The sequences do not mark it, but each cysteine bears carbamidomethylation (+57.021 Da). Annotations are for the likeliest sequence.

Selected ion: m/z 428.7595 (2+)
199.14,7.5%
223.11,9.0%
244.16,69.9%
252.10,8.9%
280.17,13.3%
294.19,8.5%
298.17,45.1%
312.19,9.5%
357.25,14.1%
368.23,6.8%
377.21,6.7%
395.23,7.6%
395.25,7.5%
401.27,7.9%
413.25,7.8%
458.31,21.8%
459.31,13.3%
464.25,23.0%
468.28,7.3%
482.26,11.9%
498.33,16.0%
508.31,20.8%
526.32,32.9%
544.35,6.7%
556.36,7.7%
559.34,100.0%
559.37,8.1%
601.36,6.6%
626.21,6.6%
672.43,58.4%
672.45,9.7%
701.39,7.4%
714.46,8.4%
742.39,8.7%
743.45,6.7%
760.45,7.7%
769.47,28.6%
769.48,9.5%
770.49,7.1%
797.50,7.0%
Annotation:
244.16  y2
357.25  y3
559.34  y5
672.43  y6
769.48  y7
298.17  b3
280.17  b3-H2O
482.26  b5-H2O
312.19  internal PIT
526.32  internal PITTL
Best hit: SPITTLPK [99%]
Modified residues: none | Elemental formula: C39H69N9O12 | Precursor error: -2.5 ppm | Bonds covered: 5 of 7 | From protein: Probable amino-acid permease PB1C11.02 (SPCPB1C11.02, Q9C0V0) | Residues: 250-257 | Taxon: Schizosaccharomyces pombe | Neutral mass: 855.504 Da

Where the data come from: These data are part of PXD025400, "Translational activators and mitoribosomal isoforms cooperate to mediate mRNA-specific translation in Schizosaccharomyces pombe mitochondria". Taxon: Schizosaccharomyces pombe 927. Experimental condition: material: mitochondria; extract: anti-cMyc immunoprecipitate. Digestion: trypsin. For these measurements the instrument was timsTOF Pro.